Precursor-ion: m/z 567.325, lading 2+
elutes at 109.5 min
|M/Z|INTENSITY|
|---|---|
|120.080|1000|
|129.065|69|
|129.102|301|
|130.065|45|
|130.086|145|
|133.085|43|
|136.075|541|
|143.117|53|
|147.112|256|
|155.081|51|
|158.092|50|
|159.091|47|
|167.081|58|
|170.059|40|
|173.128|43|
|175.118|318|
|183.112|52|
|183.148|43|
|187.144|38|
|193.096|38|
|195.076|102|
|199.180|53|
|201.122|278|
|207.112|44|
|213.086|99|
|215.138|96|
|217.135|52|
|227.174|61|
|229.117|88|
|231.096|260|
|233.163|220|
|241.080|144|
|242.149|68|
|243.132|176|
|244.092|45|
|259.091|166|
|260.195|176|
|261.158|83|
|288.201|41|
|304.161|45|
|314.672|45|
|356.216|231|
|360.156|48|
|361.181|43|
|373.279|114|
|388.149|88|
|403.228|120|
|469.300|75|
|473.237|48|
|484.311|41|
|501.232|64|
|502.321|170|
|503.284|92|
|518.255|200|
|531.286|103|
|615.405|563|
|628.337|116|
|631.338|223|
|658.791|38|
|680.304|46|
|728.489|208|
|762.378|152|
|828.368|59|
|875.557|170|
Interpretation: EEFILEILK, probability 0.99
Modified residues: none
Matched intensity: 58%
Protein: Titin (Ttn, A2ASS6)
Stretches of unproven order: none
Labelled peaks: Imm-F 120.080; y(1)-H2O 129.102; y(1)-NH3 130.086; y(1) 147.112; int. IL-CO 199.180; int. LE-CO 215.138; int. IL 227.174; a(2) 231.096; int. FI-CO 233.163; b(2)-H2O 241.080; int. LE 243.132; b(2) 259.091; y(2) 260.195; int. FI 261.158; int. ILE 356.216; y(3) 373.279; b(3)-H2O 388.149; int. ILEI 469.300; y(4)-H2O 484.311; b(4)-H2O 501.232; y(4) 502.321; int. EFIL 503.284; y(5) 615.405; y(6) 728.489; y(7) 875.557

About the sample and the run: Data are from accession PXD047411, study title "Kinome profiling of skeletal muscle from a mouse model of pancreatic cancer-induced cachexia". Origin (species): Mus musculus. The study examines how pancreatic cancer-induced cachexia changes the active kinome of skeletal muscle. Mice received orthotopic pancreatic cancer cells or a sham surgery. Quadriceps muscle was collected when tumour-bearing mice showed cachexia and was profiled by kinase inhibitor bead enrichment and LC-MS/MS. Sample details: strain: C57BL/6J; material: quadriceps muscle; extract: multiplexed kinase inhibitor bead enrichment. Enzyme: trypsin. Fragmentation: HCD; instrument: Q Exactive HF.